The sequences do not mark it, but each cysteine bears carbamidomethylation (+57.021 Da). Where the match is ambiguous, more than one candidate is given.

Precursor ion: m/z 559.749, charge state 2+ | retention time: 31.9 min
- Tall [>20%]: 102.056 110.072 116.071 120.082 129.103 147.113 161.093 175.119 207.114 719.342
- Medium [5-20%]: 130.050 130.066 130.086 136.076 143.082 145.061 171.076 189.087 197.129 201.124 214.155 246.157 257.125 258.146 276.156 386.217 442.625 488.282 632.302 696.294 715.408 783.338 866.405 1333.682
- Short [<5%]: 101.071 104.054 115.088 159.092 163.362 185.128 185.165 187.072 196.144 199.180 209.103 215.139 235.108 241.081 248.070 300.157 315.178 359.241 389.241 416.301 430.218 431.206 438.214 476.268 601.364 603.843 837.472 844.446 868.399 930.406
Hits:
1. TSFSCM(+15.99)LEK - 0.99
Calculated mass: 1117.4784 Da
Observed mass: 1117.483 Da
Peak assignments: 102.056 = E immonium, 104.054 = M immonium, 120.082 = F immonium, 129.103 = y1-H2O, 130.086 = y1-NH3, 147.113 = y1, 161.093 = a2, 171.076 = b2-H2O, 189.087 = b2, 258.146 = y2-H2O, 276.156 = y2, 389.241 = y3, 719.342 = y6-CH4SO, 783.338 = y6, 866.405 = y7-CH4SO, 930.406 = y7
Likely interfering peptide: SGEENIELAR (2+, m/z 559.28): 145.061 = b2, 175.119 = y1, 246.157 = y2, 359.241 = y3, 488.282 = y4, 601.364 = y5, 715.408 = y6

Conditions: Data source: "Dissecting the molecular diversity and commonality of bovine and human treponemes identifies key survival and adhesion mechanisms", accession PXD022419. Experimental condition: material: cell pellet. The peptides come from proteins digested with trypsin. Instrument = Q Exactive.